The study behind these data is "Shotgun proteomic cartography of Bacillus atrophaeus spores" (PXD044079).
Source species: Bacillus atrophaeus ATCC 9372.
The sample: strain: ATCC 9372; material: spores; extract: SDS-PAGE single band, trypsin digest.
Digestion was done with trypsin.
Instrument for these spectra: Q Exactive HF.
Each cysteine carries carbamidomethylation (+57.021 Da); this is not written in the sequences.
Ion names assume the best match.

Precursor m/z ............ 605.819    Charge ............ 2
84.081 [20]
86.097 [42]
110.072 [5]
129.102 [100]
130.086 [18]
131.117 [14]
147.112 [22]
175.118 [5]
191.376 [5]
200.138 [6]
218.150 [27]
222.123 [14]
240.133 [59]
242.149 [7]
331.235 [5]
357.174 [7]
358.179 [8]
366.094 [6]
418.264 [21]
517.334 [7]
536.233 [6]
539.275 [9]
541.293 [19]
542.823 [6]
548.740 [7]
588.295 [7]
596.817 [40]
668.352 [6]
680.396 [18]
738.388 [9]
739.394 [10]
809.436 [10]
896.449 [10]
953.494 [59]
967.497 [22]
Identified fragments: {"y1": 147.112, "y2": 218.150, "y3": 331.235, "y4": 418.264, "y5": 517.334, "y6": 680.396, "y7": 809.436, "y9": 953.494, "y10²⁺": 541.293, "y1-H2O": 129.102, "y1-NH3": 130.086, "y2-H2O": 200.138, "b2-H2O": 240.133, "p-H2O²⁺": 596.817, "Imm-K-NH3": 84.081, "Imm-L/I": 86.097}
Interpretation: EKGSEYVSIAK (0.99)
Mods: none
Share of listed intensity explained: 75%
Backbone bonds with an ion: 9 of 10
Observed mass: 1209.623 Da